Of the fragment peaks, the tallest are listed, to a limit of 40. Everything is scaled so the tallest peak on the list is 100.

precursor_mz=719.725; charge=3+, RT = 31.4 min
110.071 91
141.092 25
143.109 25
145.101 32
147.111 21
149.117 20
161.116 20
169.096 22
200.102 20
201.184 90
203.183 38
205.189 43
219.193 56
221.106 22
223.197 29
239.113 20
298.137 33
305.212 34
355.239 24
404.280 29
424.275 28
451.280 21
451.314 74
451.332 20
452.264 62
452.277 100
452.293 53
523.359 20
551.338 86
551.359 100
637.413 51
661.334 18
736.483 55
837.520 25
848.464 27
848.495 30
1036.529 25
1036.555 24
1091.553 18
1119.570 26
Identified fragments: 451.314 y1 +K[iTRAQ8plex], 637.413 y3 +SV, 736.483 y4 +V, 837.520 y5 +T, 452.277 b1 +[iTRAQ8plex]-F, 551.359 b2 +V, 848.495 b5 +PAE, 1036.555 b7 +MG, 1119.570 b8-CH4SO, 424.275 a1, 523.359 a2, 298.137 internal-PAE, 110.071 immonium H, 305.212 cleaved tag
Best match: [iTRAQ8plex]-FVPAEMGM[Oxidation]HTVSVK[iTRAQ8plex] - 85% or [iTRAQ8plex]-FVPAEM[Oxidation]GMHTVSVK[iTRAQ8plex] - 15%
Same sequence; the site is what is uncertain.
PTMs: an iTRAQ 8-plex tag on the N-terminus, oxidation on M8 and an iTRAQ 8-plex tag on K14
Share of listed intensity explained: 44%
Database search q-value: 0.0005
Organism: Felis catus
Residues whose order the peaks leave open: P3-E5, M6-G7, M8-H9, S12-V13

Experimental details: Sample from Felis catus. The sample: time: 7 days post-infection. Enzymatic digestion was performed using trypsin. Recorded on TripleTOF 5600.